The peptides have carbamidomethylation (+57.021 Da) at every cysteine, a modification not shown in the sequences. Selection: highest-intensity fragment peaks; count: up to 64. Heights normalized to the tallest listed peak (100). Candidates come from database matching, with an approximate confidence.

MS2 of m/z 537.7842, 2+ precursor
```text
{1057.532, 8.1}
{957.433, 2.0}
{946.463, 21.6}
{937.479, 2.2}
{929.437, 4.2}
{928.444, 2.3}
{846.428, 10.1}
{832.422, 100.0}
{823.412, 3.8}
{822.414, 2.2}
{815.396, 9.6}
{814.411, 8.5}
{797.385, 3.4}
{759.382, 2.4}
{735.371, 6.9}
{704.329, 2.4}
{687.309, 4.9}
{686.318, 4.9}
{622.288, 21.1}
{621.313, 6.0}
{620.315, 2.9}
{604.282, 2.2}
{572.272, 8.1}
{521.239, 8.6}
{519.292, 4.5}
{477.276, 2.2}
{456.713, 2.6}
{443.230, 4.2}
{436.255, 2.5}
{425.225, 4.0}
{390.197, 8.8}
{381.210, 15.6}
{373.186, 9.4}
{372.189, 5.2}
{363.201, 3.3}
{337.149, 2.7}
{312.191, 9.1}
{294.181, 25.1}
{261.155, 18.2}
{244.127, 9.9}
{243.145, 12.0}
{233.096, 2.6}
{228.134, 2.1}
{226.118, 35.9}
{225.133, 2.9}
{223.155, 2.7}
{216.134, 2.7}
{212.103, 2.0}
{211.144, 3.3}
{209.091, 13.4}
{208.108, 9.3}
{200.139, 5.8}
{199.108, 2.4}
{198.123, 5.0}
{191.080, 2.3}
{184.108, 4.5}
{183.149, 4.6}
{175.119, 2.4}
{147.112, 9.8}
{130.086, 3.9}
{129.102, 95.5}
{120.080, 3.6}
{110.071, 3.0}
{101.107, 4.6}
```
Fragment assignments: a1 at 101.107; y1-H2O at 129.102; y1-NH3 at 130.086; y1 at 147.112; int PL-CO at 183.149; int NP-CO at 184.108; int PL at 211.144; int NP at 212.103; b2-H2O at 225.133; b2-NH3 at 226.118; int TM at 233.096; b2 at 243.145; y2-NH3 at 244.127; y2 at 261.155; int PLT-H2O at 294.181; int PLT at 312.191; y3-H2O at 372.189; y3 at 390.197; b4-NH3 at 436.255; int PLTM at 443.230; y4 at 521.239; int PLTME at 572.272; y5 at 622.288; int PLTMEN at 686.318; y6 at 735.371; b7-NH3 at 797.385; b7 at 814.411; y7-NH3 at 815.396; y7 at 832.422; y8-NH3 at 929.437; y8 at 946.463
Candidate peptides: {"KNPLTMENK": "99%"}
Modifications: none; Molecular formula: C45H79N13O15S; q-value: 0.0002; Observed mass: 1073.554 Da

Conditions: The protein sample was treated with trypsin for digestion. The experiment used Orbitrap Fusion Lumos as its mass spectrometer.